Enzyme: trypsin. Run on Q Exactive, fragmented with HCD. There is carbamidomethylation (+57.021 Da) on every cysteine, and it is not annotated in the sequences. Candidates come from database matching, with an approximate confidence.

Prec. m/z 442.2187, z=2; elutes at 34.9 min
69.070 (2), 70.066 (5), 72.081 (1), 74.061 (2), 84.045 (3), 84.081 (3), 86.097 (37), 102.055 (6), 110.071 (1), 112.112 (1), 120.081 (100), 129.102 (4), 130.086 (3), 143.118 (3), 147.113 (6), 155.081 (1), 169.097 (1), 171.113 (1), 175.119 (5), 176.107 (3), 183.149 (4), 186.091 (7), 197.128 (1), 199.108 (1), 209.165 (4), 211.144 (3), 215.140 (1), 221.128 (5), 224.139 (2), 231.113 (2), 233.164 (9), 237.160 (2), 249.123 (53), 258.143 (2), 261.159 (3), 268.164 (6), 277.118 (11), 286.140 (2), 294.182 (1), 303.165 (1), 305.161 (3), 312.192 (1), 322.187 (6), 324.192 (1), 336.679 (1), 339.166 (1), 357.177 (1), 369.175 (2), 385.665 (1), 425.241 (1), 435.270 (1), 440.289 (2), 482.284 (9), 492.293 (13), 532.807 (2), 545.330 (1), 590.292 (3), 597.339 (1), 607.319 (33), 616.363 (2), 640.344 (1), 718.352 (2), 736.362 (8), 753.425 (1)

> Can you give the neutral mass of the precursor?
882.423 Da, obtained as 2 × (m/z − 1.00728).

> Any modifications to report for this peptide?
Yes. What should be reported: deamidation on N3.

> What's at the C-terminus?
It is arginine (R).

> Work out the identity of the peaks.
175.119 = y1 +R, 322.187 = y2 +F, 435.270 = y3 +I, 492.293 = y4 +G, 607.319 = y5 +N[Deamidated], 736.362 = y6 +E, 277.118 = b2 +FE, 305.161 = y2-17, 590.292 = y5-17, 718.352 = y6-18, 249.123 = a2, 143.118 = internal GI-28, 171.113 = internal GI, 233.164 = internal IF-28, 261.159 = internal IF, 286.140 = internal N[Deamidated]GI, 84.045 = E-18 immonium, 86.097 = L/I immonium, 102.055 = E immonium, 120.081 = F immonium

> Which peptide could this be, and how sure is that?
* FEN[Deamidated]GIFR (0.99)

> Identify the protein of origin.
Basement membrane-specific heparan sulfate proteoglycan core protein (PSYICH_LOCUS13547, A0A9P0D2X8), residues 2606 to 2612; number of other genes with the same peptide: 1.

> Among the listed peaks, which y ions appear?
y1, y2, y3, y4, y5 and y6.

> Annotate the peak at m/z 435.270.
That peak, m/z 435.270, is y3: the last 3 residues (IFR), charge 1+.

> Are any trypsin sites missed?
Count: 0.